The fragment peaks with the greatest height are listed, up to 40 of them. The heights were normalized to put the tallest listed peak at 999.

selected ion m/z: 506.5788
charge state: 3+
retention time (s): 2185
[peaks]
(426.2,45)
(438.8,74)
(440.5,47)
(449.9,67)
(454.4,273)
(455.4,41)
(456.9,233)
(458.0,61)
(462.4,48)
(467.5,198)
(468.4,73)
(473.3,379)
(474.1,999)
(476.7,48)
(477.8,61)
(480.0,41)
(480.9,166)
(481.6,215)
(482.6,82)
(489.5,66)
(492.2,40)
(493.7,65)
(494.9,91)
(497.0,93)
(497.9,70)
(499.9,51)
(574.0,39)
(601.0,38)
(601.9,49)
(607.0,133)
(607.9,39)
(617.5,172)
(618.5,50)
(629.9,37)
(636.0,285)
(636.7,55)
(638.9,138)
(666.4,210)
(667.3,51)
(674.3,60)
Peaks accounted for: y7^2 454.4 | y10^2 +EQS[Phospho] 666.4 | b8^2 481.6 | y10-98^2 617.5 | b9-98^2 497.0 | precursor-98^3 474.1
Rank 1: SVEQS[Phospho]PPRERPR (prob. 98%)
Modified residues: phosphorylation on S5 | Intensity explained: 39% | Cleavages seen: 3 of 11 | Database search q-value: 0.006 | Source protein: Dapper homolog 3 (Dact3, Q0PHV7) | Observed mass: 1516.715 Da | Order not fixed by the main ion series: S1-V2, E3-S5, P6-R8, E9-R12

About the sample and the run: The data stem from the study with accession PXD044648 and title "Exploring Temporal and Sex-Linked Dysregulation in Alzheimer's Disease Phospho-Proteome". Taxonomy: Mus musculus. Sample conditions: material: hippocampus; time: 9 months of age; extract: TiO2-enriched phosphopeptides. The digestion used trypsin. Recorded with CID fragmentation (instrument: LTQ Orbitrap Elite). Fragment masses are of low resolution, good to about 0.5 m/z.